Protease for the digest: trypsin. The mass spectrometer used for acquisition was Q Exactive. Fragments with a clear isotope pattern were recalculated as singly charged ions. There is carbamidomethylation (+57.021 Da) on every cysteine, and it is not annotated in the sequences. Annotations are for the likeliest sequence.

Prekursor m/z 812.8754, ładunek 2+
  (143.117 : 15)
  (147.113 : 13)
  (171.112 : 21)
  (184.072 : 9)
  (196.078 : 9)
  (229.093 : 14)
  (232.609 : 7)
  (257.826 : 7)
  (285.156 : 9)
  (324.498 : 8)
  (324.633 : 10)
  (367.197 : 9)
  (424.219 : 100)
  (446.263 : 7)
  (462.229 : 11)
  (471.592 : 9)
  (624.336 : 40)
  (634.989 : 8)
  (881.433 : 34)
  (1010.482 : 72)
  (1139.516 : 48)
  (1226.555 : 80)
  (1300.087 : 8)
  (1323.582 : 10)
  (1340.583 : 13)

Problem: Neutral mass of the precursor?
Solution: Computed: 1623.736 Da. Method: (m/z − 1.00728) × 2.

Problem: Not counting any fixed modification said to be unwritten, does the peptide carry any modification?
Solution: None.

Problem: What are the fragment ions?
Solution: a2 = 143.117, y1 = 147.113, b2 = 171.112, NN internal = 229.093, b3 = 285.156, y3 = 367.197, y4 = 424.219, y6 = 624.336, y8 = 881.433, y9 = 1010.482, y10 = 1139.516, y11 = 1226.555, y12-NH3 = 1323.582, y12 = 1340.583

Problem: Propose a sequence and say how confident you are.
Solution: VANNSEEEQSIGGYK
Confidence in the match: 0.99

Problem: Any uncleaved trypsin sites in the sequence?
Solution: No.

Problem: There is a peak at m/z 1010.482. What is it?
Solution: Peak at m/z 1010.482, assigned y9: the last 9 residues (EEQSIGGYK), charge 1+.